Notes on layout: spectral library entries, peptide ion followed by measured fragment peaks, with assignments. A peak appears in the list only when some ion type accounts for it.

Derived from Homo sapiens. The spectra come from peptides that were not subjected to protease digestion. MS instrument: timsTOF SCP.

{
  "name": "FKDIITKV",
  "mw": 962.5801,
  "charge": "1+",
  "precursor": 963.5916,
  "productMz": [617.367, 846.514, 718.415, 504.284, 589.370, 391.197, 476.288, 688.423, 945.589, 460.314, 700.408, 573.393, 599.345, 342.206, 276.175, 487.266, 347.231, 690.421, 443.252, 357.216, 470.295, 828.503, 816.527, 671.400, 486.263, 442.312],
  "h": [100, 75, 73, 59, 37, 29, 27, 19, 17, 17, 16, 16, 11, 10, 9, 8, 7, 7, 7, 6, 6, 6, 5, 5, 3, 2],
  "ion": ["b(5)", "b(7)", "b(6)", "b(4)", "a(5)", "b(3)", "a(4)", "y(6)", "p-H2O", "y(4)", "b(6)-H2O", "y(5)", "b(5)-H2O", "DII internal", "b(2)", "b(4)-NH3", "y(3)", "a(6)", "DIIT internal", "KDI internal", "KDII internal", "b(7)-H2O", "y(7)", "y(6)-NH3", "b(4)-H2O", "y(4)-H2O"]
}
Chance of being right: 0.99